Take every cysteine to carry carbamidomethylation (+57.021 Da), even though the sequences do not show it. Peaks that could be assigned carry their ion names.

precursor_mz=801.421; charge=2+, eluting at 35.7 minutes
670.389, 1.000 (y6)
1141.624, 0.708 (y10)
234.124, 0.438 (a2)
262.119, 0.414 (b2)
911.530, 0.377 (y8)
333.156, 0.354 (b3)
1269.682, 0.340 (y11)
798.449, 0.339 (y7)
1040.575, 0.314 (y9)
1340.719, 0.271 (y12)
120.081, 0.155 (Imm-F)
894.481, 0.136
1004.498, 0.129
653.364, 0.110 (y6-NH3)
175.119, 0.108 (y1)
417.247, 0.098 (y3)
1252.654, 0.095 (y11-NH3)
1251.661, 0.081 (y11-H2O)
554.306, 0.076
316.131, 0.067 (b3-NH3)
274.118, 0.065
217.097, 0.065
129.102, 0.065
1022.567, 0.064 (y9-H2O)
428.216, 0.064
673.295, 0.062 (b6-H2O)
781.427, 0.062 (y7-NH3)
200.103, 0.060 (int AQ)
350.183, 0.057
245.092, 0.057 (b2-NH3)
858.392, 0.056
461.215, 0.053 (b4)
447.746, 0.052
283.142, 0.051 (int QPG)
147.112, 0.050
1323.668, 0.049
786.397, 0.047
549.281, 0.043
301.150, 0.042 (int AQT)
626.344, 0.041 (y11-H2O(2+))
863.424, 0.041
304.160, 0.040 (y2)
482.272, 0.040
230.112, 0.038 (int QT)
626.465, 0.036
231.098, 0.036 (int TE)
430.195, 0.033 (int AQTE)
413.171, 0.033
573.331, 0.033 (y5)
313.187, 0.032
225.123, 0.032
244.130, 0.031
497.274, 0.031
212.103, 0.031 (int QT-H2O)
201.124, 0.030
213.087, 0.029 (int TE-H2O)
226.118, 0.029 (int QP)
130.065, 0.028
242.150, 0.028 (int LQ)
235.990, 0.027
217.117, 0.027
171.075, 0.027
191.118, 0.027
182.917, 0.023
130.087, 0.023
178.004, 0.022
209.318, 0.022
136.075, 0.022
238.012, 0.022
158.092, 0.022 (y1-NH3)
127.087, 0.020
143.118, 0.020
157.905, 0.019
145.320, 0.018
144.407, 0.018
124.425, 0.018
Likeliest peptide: NFAQTELQPGVLER (prob. 99%)
Mods: none
Molecular formula: C70H112N20O23
From protein: Acyl-CoA dehydrogenase, C-terminal domain protein (ANACAC_03497, B0MIP2)
Observed mass: 1600.827 Da
Order not fixed by the main ion series: N1-F2, G10-V11

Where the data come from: Species in the dataset: Anaerostipes caccae and Pseudoramibacter alactolyticus. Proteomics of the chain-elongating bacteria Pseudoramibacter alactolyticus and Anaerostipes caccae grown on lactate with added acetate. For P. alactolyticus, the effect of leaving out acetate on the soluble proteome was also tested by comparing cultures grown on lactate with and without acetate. Conditions of this sample: material: cells; time: mid-exponential phase. Digestion of the proteins employed trypsin. Mass spectrometer Q Exactive, fragmentation HCD.